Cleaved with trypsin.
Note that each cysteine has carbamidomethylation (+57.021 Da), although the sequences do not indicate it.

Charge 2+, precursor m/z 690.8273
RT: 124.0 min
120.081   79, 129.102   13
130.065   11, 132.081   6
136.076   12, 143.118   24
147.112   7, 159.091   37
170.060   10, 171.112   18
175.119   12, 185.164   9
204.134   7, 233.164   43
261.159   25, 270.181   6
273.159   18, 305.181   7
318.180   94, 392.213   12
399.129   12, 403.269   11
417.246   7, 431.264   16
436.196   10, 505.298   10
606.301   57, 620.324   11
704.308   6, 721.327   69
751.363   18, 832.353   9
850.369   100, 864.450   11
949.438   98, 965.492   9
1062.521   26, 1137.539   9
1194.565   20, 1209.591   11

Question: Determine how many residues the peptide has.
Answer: 13 residues long.

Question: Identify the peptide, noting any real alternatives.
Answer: WGGDTLMDLSTGK (prob. 0.99)

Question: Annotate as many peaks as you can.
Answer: y1-H2O = 129.102 | y1 = 147.112 | immonium W = 159.091 | y2 = 204.134 | y3 = 305.181 | y4 = 392.213 | y5 = 505.298 | y6 = 620.324 | y7 = 751.363 | y8 = 864.450 | y9 = 965.492 | y10-H2O = 1062.521 | y11 = 1137.539 | y12 = 1194.565